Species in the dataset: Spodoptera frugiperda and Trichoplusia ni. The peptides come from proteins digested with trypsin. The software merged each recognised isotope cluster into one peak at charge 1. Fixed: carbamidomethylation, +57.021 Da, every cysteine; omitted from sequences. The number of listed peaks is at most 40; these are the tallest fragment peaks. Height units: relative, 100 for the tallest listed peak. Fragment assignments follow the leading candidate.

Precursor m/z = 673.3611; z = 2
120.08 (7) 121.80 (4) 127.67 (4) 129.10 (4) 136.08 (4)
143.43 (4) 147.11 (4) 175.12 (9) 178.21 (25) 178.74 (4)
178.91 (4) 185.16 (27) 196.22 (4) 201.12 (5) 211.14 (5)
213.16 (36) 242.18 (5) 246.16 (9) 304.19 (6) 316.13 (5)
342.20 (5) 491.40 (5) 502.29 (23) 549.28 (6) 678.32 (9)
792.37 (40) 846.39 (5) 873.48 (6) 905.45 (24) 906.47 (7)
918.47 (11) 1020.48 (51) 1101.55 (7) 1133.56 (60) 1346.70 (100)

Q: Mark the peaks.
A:
- y9, 1133.56
- y8, 1020.48
- y6, 792.37
- b2, 213.16
- a2, 185.16
- y7, 905.45
- y1, 175.12
- y5, 678.32
- y4, 549.28

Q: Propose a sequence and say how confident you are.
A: VLLDINETCLR [very high]